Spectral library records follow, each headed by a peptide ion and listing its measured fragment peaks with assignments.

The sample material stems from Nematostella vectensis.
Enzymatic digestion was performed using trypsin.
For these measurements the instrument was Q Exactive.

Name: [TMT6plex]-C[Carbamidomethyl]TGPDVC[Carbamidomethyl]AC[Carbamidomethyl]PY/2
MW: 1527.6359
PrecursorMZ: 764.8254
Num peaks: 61
110.071 11
116.016 3
133.043 33 C(cam) immonium
136.075 2 Y immonium
140.047 1
167.081 2
169.097 2
176.159 2
182.081 4 y1
204.080 4 internal C[Carbamidomethyl]A-CO
213.069 3
213.086 5 internal PD
215.048 1
230.095 2 internal C[Carbamidomethyl]P-CO
230.170 10 tag ion
232.075 6 internal C[Carbamidomethyl]A
233.128 3
241.064 3
248.180 1
249.101 3
258.090 2 internal C[Carbamidomethyl]P
270.108 1 internal GPD
274.638 1
279.133 100 y2
301.096 2
362.205 2 a1
371.672 2
390.200 10 b1
392.105 4 internal C[Carbamidomethyl]AC[Carbamidomethyl]
407.209 1
416.215 2
421.153 5 y3-H2O
421.207 1
430.212 4
439.164 7 y3
455.717 2
463.253 2 a2
464.723 4
491.247 8 b2
500.240 1
548.269 16 b3
662.348 1
688.364 2
708.272 1
742.337 1 b5-H2O
759.347 1
760.348 67 b5
831.422 3 a6
858.428 1
859.415 26 b6
928.437 9
991.452 7 a7
999.473 2
1019.446 21 b7
1062.488 7 a8
1090.484 14 b8
1107.509 3
1159.505 6
1222.518 15 a9
1250.514 7 b9
1259.412 4
Probability: 99%

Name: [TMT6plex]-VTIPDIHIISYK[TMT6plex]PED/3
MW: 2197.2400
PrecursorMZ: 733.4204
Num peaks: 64
101.071 2
110.071 100 H immonium
136.075 2 Y immonium
166.061 5
175.118 2
176.159 2
188.159 1
213.086 3 internal PD
223.154 9 internal IH-CO
227.102 1 internal PE
230.169 23 tag ion
234.123 3
251.149 16 internal IH
279.132 3
301.243 2 a1
313.242 2
326.169 1 internal IPD
329.237 5 b1
346.222 2
360.139 2 y3
364.233 6 internal IHI
376.274 2
386.259 2
430.285 7 b2
499.342 2
515.374 2 a3
521.327 3 internal YK[TMT6plex]
525.358 2 b3-H2O
533.247 1
543.368 17 b3
549.321 1
576.301 2
580.364 1
585.278 2
604.285 2
608.358 9 internal SYK[TMT6plex]
675.368 3
683.462 1
693.446 3
703.353 2
717.395 7 y4
721.442 11 internal ISYK[TMT6plex]
754.444 2
755.447 42 b5
788.450 2
806.531 2
834.525 6
840.410 1
840.535 2 a6
867.531 1
868.530 36 b6
880.458 4 y5
916.509 1
947.536 1
967.490 14 y6
971.584 2
977.595 5 a7
987.579 1 b7-H2O
1005.590 27 b7
1080.574 17 y7
1118.674 5 b8
1193.658 7 y8
1300.781 1 b10-H2O
1330.714 2 y9
Probability: 99%

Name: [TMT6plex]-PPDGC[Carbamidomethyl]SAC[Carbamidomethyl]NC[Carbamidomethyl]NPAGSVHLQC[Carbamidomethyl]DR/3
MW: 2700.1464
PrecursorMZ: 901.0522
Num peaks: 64
102.055 3
110.071 16 H immonium
132.076 4
133.042 23 C(cam) immonium
138.054 5
140.046 18
141.101 3
143.081 4
168.065 5
171.075 5
175.118 20 y1
176.159 5
184.071 3
226.118 4 internal PAG
230.058 3
230.169 21 tag ion
240.097 4
249.086 4
258.053 3
266.077 4
275.079 15 internal C[Carbamidomethyl]N
295.138 5
307.104 6
325.114 3
329.191 10
345.186 19
450.174 7 y3
539.300 22 b3
578.232 15 y4
596.320 4 b4
598.292 4
641.306 8
658.331 8
691.315 16 y5
728.353 3 a5
734.364 10
752.375 4
756.351 9 b5
816.338 3
821.527 100
825.371 8 b6-H2O
828.373 26 y6
843.383 13 b6
886.426 7 a7
896.408 12 b7-H2O
914.419 26 b7
927.443 5 y7
983.439 4
1014.473 6 y8
1046.457 4 a8
1065.475 3
1071.494 26 y9
1074.450 9 b8
1142.529 12 y10
1152.518 4
1188.492 9 b9
1221.577 5 y11-H2O
1239.583 42 y11
1257.508 4
1259.553 5
1348.518 10 b10
1353.630 5 y12
1462.564 8 b11
1613.624 4 b13-NH3
Probability: 99%

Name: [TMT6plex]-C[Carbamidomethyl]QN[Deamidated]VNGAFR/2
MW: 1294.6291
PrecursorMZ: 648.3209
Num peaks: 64
102.055 4
110.071 100
112.087 17 R-NH3 immonium
115.086 10
116.070 11
120.080 50 F immonium
133.042 9 C(cam) immonium
136.075 11
140.046 21
157.108 4 y1-H2O
158.091 24 y1-NH3
168.065 5
175.118 83 y1
176.159 17
188.158 14
190.096 16
223.154 5
230.169 79 tag ion
243.107 5 internal NGA
248.179 28
266.077 8
305.159 28 y2-NH3
322.186 5 y2
362.204 16 a1
376.273 38
390.198 24 b1
393.222 4 y3
433.216 5 y4-NH3
450.243 36 y4
518.257 8 b2
539.336 7
540.130 6
547.261 6 y5-NH3
561.295 4
564.286 5 y5
586.136 4
596.357 49
616.859 8
633.282 61 b3
639.821 9
640.306 19
663.353 38 y6
668.383 5
704.357 6 a4
709.441 20
732.350 22 b4
778.380 7 y7
846.393 10 b5
847.385 19
903.414 24 b6
906.435 4 y8
907.440 14
946.458 5 a7
947.455 12
957.425 4 b7-NH3
974.449 13 b7
975.453 29
1067.469 19
1094.523 5
1120.486 6
1121.480 24
1131.623 5
1137.504 12
1138.504 86
Probability: 99%